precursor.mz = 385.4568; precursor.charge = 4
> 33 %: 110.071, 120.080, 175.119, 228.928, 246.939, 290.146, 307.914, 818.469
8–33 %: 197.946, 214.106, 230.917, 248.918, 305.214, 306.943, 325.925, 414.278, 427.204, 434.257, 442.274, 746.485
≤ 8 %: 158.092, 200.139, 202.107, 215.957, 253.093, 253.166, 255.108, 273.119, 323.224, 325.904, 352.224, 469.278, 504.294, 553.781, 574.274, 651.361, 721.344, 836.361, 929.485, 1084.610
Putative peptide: [TMTpro]-ELRDFFHDR
Match probability: 99%
Elemental formula: C63[13C]7H104N18[15N]2O19
Matched intensity: 49%
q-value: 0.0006
Taxon: Mus musculus
Peak labels:
110.071 imm H
120.080 imm F
158.092 y1-NH3
175.119 y1
214.106 y3^2
253.093 internal-HD
273.119 y2-NH3
290.146 y2
305.214 cleaved tag
352.224 b3^2
427.204 y3
434.257 b1
574.274 y4
721.344 y5
818.469 b4
836.361 y6

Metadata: The sample was prepared from Mus musculus. The sample: strain: C57BL/6J; genotype: wild type; mixed in run: ages 6, 15, 24 and 30 months. Digestion of the proteins employed trypsin. Source instrument: Orbitrap Fusion Lumos.